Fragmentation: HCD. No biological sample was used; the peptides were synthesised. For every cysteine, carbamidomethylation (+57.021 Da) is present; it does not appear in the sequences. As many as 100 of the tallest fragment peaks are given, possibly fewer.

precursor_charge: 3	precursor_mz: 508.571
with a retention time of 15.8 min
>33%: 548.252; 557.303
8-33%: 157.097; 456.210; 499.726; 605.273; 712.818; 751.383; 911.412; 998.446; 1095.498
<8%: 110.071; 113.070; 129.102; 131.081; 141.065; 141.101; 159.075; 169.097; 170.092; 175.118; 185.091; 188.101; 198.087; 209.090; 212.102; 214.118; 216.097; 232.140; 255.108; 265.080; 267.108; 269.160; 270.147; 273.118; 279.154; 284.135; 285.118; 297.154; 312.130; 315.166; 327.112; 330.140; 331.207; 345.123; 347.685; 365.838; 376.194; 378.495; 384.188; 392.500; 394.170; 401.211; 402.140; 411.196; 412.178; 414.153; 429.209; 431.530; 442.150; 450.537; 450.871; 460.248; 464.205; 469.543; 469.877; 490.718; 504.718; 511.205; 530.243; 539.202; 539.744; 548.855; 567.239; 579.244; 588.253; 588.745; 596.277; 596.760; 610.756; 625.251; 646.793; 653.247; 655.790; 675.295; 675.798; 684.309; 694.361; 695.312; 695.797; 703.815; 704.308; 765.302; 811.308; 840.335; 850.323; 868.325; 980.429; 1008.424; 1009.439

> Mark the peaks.
| m/z | ion |
|---|---|
| 110.07 | Imm-H |
| 129.10 | a2+ |
| 131.08 | int. GT-CO |
| 141.07 | int. GT-H2O |
| 157.10 | b2+ |
| 159.08 | int. GT |
| 175.12 | y1+ |
| 185.09 | int. PS |
| 188.10 | int. TN-CO |
| 198.09 | int. TN-H2O |
| 212.10 | int. NP |
| 214.12 | b3+ |
| 216.10 | int. TN |
| 232.14 | y2+ |
| 255.11 | int. GTN-H2O |
| 270.15 | y5-H2O++ |
| 273.12 | int. GTN |
| 279.15 | y5++ |
| 297.15 | b4-H2O+ |
| 315.17 | b4+ |
| 327.11 | int. PSC-H2O |
| 330.14 | int. GGTN |
| 331.21 | y3+ |
| 345.12 | int. PSC |
| 347.69 | y6++ |
| 376.19 | y7++ |
| 401.21 | a5+ |
| 402.14 | int. PSCG |
| 411.20 | b5-H2O+ |
| 412.18 | b5-NH3+ |
| 429.21 | b5+ |
| 442.15 | int. SCGH |
| 456.21 | y8++ |
| 460.25 | y4+ |
| 490.72 | y9-H2O++ |
| 499.73 | y9++ |
| 539.20 | int. PSCGH |
| 539.74 | y10-NH3++ |
| 548.25 | y10++ |
| 557.30 | y5+ |
| 596.76 | y11-NH3++ |
| 605.27 | y11++ |
| 675.30 | b14++ |
| 675.80 | y13-NH3++ |
| 684.31 | y13++ |
| 694.36 | y6+ |
| 703.82 | y14-H2O++ |
| 704.31 | y14-NH3++ |
| 712.82 | y14++ |
| 751.38 | y7+ |
| 911.41 | y8+ |
| 980.43 | y9-H2O+ |
| 998.45 | y9+ |
| 1095.50 | y10+ |

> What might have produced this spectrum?
VGGTNPSCGHPEVGR
Conf.: 99%
Other contenders: none close

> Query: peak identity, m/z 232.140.
Peak m/z 232.140 -> y2+: the last 2 residues (GR), charge 1+.